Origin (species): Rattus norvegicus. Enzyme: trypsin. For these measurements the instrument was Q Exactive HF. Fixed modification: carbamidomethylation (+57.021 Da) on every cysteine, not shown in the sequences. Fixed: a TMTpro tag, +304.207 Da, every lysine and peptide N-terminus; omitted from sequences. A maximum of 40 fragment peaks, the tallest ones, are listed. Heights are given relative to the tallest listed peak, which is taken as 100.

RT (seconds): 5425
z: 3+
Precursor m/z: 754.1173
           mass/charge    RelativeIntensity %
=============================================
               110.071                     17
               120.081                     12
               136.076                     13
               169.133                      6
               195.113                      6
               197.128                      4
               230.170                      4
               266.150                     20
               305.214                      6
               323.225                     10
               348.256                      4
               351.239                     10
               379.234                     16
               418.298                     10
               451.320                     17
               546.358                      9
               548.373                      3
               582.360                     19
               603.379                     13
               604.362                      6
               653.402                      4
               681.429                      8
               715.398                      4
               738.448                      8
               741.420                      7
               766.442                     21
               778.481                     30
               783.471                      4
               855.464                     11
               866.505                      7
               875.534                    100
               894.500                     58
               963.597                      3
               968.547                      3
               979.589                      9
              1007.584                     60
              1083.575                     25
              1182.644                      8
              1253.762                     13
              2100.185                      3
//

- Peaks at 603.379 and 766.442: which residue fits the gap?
  Observed difference: 163.063. Matching residue: tyrosine (Y). Residue mass: 163.063.

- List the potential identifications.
  1. LQGYQLPPALPPVMK (very strong, 99%)

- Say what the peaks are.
  136.076,imm(Y)
169.133,internal PV-CO
195.113,internal PP
197.128,internal PV
266.150,internal PPA
305.214,intact tag
379.234,internal LPPA
418.298,b1+
451.320,y1+
546.358,b2+
582.360,y2+
603.379,b3+
681.429,y3+
738.448,a4+
766.442,b4+
778.481,y4+
866.505,a5+
875.534,y5+
894.500,b5+
979.589,a6+
1007.584,b6+
1253.762,y9+

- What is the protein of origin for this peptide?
  Intersectin-1 (Itsn1, Q9WVE9), residues 89 to 103.

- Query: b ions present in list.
  b1, b2, b3, b4, b5 and b6.